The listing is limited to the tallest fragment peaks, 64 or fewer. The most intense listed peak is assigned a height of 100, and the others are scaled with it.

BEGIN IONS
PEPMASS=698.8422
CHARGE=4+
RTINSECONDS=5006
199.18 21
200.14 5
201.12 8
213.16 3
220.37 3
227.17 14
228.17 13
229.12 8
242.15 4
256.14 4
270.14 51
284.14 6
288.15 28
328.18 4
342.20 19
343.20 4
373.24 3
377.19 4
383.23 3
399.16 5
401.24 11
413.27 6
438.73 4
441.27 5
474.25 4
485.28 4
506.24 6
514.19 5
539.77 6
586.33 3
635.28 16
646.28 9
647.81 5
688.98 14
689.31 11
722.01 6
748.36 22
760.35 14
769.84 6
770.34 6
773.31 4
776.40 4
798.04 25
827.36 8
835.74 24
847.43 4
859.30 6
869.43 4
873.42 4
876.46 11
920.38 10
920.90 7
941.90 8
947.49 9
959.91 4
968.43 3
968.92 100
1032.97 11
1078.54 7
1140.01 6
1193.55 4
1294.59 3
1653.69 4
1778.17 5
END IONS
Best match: SSILLDVKPWDDETDMAKLEECVR
Estimated confidence: almost certain
Molecular formula: C120H194N30O42S2
Monoisotopic mass: 2791.3408 Da
Error: -0.4 ppm
Share of listed intensity explained: 87%
Backbone bonds with an ion: 19 of 23
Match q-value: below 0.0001
Neutral mass: 2791.340 Da
Identified fragments: 199.18 = internal-IL-CO, 200.14 = internal-AK, 201.12 = internal-SI, 227.17 = internal-IL, 228.17 = internal-VK, 229.12 = internal-LD, 256.14 = internal-PW-CO, 270.14 = b3-H2O, 284.14 = internal-PW, 288.15 = b3, 328.18 = internal-LDV, 342.20 = internal-LLD, 373.24 = a4, 377.19 = y3, 383.23 = b4-H2O, 399.16 = internal-PWD, 401.24 = b4, 438.73 = y7 2+, 441.27 = internal-LLDV, 474.25 = y8 2+, 506.24 = y4, 514.19 = internal-PWDD, 539.77 = y9 2+, 635.28 = y5, 646.28 = y16 3+, 647.81 = y11 2+, 688.98 = y17 3+, 722.01 = y18 3+, 748.36 = y6, 760.35 = y19 3+, 769.84 = y13 2+, 770.34 = y13 2+ isotope, 798.04 = y20 3+, 827.36 = y14 2+, 835.74 = y21 3+, 873.42 = b23 3+, 876.46 = y7, 920.38 = y15 2+, 947.49 = y8, 959.91 = y16-H2O 2+, 968.92 = y16 2+, 1032.97 = y17 2+, 1078.54 = y9, 1140.01 = y19 2+, 1193.55 = y10, 1294.59 = y11, 1653.69 = y14

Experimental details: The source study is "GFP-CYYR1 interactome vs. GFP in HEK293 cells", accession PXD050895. The sample was prepared from Homo sapiens. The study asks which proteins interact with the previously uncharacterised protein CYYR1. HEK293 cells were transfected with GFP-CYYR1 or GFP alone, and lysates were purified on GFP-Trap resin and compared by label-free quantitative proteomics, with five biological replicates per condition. Sample conditions: strain: HEK293; material: cell lysate; extract: GFP-Trap affinity pull-down. Proteins were proteolysed with trypsin. Spectra from Q Exactive HF-X, fragmentation method HCD.